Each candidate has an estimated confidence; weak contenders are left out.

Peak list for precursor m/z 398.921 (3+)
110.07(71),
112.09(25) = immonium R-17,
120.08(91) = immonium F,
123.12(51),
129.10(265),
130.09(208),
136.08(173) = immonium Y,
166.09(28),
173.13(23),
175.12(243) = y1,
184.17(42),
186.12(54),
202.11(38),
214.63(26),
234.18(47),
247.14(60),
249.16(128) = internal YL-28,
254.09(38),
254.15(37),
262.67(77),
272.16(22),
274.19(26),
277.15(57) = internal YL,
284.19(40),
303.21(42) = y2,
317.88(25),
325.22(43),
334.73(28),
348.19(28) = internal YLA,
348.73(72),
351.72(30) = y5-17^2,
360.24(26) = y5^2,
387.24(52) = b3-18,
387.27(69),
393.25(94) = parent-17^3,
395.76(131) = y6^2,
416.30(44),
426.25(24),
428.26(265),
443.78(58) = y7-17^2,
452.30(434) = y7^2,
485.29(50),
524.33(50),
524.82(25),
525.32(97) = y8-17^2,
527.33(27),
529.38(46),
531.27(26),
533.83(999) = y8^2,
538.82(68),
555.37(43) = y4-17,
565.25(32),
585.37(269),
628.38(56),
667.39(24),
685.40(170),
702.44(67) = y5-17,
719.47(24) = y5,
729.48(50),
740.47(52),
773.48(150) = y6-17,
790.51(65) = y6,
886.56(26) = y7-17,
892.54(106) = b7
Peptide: KYLAFLRKR
Conf.: 99%
Elemental formula: C57H95N17O11
Matched intensity: 54%
Organism: Homo sapiens
Observed mass: 1193.741 Da
Order not shown by the fragments: F5-R7

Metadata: organism=Homo sapiens. Sample conditions: extract: HLA-I bound peptides (immunoprecipitation). The experiment did not involve protease digestion of the sample. Setup: Orbitrap Fusion Lumos, HCD.